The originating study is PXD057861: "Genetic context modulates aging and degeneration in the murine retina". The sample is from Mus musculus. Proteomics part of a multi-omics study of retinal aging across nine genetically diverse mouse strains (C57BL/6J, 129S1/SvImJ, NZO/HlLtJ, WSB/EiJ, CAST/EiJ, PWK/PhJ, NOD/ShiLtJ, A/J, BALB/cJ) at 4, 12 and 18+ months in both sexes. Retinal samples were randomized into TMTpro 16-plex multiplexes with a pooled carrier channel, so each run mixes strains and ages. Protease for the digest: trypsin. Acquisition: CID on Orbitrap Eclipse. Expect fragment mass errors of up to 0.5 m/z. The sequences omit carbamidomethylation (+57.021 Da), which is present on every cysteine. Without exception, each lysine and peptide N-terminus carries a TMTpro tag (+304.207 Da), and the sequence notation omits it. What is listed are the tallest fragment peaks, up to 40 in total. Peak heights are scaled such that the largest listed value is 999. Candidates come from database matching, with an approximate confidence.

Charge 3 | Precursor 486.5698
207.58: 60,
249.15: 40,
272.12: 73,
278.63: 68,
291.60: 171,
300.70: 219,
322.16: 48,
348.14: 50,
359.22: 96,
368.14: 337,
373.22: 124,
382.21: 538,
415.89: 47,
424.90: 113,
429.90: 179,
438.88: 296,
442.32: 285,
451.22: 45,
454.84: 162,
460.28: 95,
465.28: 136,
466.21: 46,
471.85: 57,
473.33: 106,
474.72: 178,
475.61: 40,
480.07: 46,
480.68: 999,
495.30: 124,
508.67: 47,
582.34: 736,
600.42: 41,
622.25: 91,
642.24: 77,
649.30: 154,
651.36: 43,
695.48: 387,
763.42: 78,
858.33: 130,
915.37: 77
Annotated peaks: y3 at 495.30 | y4 at 582.34 | y4(2+) at 291.60 | y5 at 695.48 | y5(2+) at 348.14 | y6 at 858.33 | y7 at 915.37 | y8(2+) at 508.67 | b1 at 442.32 | b2(2+) at 272.12 | b3 at 600.42 | b3(2+) at 300.70 | b4 at 763.42 | b4(2+) at 382.21 | b5(2+) at 438.88 | b8(2+) at 642.24 | b4-18(2+) at 373.22 | b6-18(2+) at 473.33 | y6(2+) or b5-18(2+) at 429.90 | p-18(3+) at 480.68
Sequence: HTGYLSCCR 99%
Calculated monoisotopic mass: 1456.6876 Da | Intensity explained: 71% | Cleavages seen: 7 of 8 | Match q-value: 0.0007 | Observed mass: 1456.688 Da | Order taken from the database: none